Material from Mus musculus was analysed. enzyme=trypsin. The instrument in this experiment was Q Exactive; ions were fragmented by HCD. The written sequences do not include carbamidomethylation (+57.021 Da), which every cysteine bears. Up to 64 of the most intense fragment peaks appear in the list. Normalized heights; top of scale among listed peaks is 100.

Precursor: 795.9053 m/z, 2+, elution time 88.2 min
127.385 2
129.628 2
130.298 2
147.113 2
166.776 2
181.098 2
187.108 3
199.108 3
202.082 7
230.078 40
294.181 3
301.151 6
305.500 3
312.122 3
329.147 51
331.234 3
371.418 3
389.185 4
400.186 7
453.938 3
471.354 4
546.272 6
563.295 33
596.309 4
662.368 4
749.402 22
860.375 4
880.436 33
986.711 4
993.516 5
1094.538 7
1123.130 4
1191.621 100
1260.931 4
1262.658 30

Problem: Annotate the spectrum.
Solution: 181.098 -> int. PT-H2O, 187.108 -> int. SV, 199.108 -> int. PT, 202.082 -> a2, 230.078 -> b2, 301.151 -> a3, 312.122 -> b3-NH3, 329.147 -> b3, 389.185 -> int. PQY, 400.186 -> b4, 546.272 -> y4-NH3, 563.295 -> y4, 596.309 -> y10 2+, 662.368 -> y5, 749.402 -> y6, 880.436 -> y7, 993.516 -> y8, 1191.621 -> y10, 1262.658 -> y11

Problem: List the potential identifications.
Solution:
1) NDVAPTLMSVPQYR | 99%

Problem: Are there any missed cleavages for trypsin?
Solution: Zero missed sites.

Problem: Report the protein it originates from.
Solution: Cadherin-1 (Cdh1, P09803), residues 787 to 800.